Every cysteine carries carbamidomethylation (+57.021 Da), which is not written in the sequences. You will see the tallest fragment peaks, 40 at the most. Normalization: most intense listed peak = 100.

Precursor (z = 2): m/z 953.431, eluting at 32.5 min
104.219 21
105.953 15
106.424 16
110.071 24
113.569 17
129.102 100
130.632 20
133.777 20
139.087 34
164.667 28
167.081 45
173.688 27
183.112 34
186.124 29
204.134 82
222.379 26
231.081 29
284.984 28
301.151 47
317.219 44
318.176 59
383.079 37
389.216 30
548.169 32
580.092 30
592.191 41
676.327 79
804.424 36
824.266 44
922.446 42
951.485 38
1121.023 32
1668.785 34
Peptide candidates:
1. TMDDESYLFKGETANGK, 0.90
Share of listed intensity explained: 48%
Cleavages seen: 7 of 16
Residues whose order the peaks leave open: T1-E5, S6-L8, G11-T13, G16-K17
Peak annotations:
y1-H2O	129.102
y2-H2O	186.124
y2	204.134
y3-NH3	301.151
y3	318.176
y4	389.216
b5	592.191
y7	676.327
y8	804.424
b7-H2O	824.266
y9	951.485

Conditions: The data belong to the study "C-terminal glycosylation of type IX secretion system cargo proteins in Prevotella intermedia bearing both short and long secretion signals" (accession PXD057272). The sample was prepared from Prevotella intermedia ATCC 25611 = DSM 20706. The sample: strain: ATCC 25611; medium: brain-heart infusion and tryptic soy broth with hemin, vitamin K and cysteine; time: 24 h growth. Cleavage enzyme: trypsin. Instrument: Orbitrap Fusion Lumos.